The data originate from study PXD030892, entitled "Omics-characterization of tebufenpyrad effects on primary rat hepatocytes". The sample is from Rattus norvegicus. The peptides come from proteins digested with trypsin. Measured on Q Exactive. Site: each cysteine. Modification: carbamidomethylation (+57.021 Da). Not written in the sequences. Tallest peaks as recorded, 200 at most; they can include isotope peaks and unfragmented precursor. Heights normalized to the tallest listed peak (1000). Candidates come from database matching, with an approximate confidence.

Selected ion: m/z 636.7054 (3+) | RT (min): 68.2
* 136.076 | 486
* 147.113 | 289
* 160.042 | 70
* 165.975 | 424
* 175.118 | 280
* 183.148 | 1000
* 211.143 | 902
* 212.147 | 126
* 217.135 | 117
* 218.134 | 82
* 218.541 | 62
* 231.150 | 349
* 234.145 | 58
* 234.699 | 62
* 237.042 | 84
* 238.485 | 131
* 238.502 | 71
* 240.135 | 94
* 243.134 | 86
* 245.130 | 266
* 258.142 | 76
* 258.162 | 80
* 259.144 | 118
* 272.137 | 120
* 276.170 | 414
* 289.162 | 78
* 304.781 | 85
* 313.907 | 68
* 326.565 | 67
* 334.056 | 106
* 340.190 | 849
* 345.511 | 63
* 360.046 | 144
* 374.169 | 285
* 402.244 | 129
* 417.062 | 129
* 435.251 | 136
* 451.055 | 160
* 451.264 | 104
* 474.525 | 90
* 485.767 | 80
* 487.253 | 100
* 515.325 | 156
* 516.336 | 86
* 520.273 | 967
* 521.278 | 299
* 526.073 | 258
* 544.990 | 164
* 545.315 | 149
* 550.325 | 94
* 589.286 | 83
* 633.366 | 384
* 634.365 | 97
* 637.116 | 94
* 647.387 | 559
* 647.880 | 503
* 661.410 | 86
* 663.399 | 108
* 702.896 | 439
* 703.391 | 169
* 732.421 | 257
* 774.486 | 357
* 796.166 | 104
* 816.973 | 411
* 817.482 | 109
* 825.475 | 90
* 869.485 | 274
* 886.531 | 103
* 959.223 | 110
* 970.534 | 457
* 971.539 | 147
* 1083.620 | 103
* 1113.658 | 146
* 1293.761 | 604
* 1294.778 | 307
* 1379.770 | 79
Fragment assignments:
147.11	y_1 +K
520.27	y_4 +PFE
633.37	y_5 +L
732.42	y_6 +V
869.49	y_7 +H
435.25	y_7++
970.53	y_8 +T
485.77	y_8++
1083.62	y_9 +I
1293.76	y_11 +PL
647.39	y_11++
276.17	b_2 +KF
825.48	b_7
816.97	b_14++
258.14	y_2-H2O
702.90	y_12-H2O++
258.16	b_2-H2O
259.14	b_2-NH3
374.17	int(PFE)
451.26	int(ITHV)
487.25	int(FPLE)
550.33	int(PLEPL)
521.28	y_4 iso1
634.37	y_5 iso1
971.54	y_8 iso1
Call: KFPLEPLITHVLPFEK
Estimated confidence: near certain, 99%
PTMs: none; Theoretical neutral mass: 1907.0921 Da; Mass error: +1.2 ppm; Explained intensity: 41%; Bond coverage: 10 of 15; Neutral mass: 1907.094 Da; Order not fixed by the main ion series: K1-F2, P3-E5, P6-L7, P13-F14